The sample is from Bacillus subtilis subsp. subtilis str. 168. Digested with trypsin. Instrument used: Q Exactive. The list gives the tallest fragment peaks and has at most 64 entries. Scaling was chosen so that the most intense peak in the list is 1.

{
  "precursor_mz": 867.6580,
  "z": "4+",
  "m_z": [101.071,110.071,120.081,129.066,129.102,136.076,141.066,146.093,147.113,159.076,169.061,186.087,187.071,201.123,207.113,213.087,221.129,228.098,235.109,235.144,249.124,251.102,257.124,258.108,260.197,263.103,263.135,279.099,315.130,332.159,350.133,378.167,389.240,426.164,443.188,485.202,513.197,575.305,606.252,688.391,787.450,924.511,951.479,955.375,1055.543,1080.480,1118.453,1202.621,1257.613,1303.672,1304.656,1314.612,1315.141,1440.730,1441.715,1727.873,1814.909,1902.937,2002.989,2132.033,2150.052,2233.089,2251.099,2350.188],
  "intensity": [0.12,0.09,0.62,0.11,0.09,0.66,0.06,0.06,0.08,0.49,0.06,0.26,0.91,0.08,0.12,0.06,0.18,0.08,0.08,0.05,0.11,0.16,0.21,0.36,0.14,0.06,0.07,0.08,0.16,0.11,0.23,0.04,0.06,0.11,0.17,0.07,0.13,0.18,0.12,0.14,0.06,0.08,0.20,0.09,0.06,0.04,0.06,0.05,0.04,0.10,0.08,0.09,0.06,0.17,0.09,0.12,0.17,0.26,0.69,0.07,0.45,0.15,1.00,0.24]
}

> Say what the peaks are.
- 101.071: imm(Q)
- 110.071: imm(H)
- 120.081: imm(F)
- 129.066: internal-AG
- 129.102: y1-H2O
- 136.076: imm(Y)
- 147.113: y1
- 159.076: a2
- 169.061: b2-H2O
- 186.087: internal-GQ
- 187.071: b2
- 201.123: internal-VT
- 207.113: internal-SF-CO
- 221.129: internal-TF-CO
- 235.109: internal-SF
- 249.124: internal-TF
- 251.102: internal-YS
- 257.124: internal-AGQ
- 258.108: b3
- 260.197: y2
- 263.103: internal-FD
- 279.099: internal-DY
- 315.130: b4
- 350.133: internal-SFD
- 378.167: internal-DYV
- 389.240: y3
- 426.164: b5-NH3
- 443.188: b5
- 513.197: internal-YSFD
- 575.305: y5
- 606.252: b6
- 688.391: y6
- 787.450: y7
- 924.511: y8
- 951.479: y17 2+
- 955.375: b9
- 1055.543: y9
- 1118.453: b10
- 1202.621: y10
- 1303.672: y11
- 1440.730: y12
- 1727.873: y15
- 1814.909: y16
- 2002.989: y18
- 2132.033: y19-H2O
- 2150.052: y19
- 2233.089: y20-H2O
- 2251.099: y20
- 2350.188: y21

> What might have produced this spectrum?
DAAGQYSFDYVTFTSSSTVHTFMHVLGEELK
Probability: 0.99

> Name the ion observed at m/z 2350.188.
m/z 2350.188, ion y21, the last 21 residues (VTFTSSSTVHTFMHVLGEELK), charge 1+.